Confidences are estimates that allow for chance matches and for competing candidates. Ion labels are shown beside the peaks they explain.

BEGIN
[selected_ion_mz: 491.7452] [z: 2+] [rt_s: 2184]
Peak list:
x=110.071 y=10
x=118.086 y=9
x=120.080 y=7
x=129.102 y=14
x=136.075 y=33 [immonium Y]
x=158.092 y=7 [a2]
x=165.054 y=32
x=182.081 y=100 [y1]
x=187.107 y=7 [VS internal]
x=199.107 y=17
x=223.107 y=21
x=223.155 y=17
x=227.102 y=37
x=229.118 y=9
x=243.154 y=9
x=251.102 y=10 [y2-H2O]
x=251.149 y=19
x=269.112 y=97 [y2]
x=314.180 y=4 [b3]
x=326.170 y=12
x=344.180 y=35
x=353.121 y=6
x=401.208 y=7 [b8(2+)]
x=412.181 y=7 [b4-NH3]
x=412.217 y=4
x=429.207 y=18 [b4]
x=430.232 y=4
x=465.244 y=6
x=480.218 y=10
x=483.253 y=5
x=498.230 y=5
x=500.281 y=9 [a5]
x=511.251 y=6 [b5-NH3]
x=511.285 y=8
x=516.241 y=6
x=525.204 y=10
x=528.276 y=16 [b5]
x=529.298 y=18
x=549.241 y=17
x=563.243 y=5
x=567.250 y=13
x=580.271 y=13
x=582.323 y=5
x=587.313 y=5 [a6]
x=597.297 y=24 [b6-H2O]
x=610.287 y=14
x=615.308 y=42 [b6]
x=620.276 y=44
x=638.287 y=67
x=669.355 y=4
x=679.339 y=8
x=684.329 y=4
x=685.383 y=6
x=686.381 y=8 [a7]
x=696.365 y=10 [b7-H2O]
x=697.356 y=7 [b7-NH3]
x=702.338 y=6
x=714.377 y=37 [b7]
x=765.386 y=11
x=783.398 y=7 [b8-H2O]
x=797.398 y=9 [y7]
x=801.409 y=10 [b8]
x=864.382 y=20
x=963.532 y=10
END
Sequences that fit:
  NAKDVSVSY - 99%
Calculated mass: 981.4767 Da; Matched intensity: 45%; Bond coverage: 7 of 8; Source protein: Sulfotransferase 1B1 (SULT1B1, O43704); Protein positions: 132-140; Stretches of unproven order: N1-A2

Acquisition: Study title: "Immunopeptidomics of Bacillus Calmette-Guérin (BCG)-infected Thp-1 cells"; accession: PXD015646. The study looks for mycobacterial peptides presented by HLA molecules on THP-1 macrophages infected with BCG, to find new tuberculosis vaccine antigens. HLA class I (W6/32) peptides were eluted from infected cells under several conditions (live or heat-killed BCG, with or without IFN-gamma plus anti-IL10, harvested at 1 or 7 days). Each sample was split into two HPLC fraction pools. Sample conditions: organism: Homo sapiens infected with Mycobacterium bovis BCG; strain: THP-1; material: macrophage-like cells (PMA-differentiated); treatment: infection with BCG-GFP; extract: HLA class I-bound peptides (W6/32 immunoprecipitation); fraction: pooled odd HPLC fractions. No protease digestion was performed before the peptides were measured. Source instrument: Orbitrap Fusion Lumos.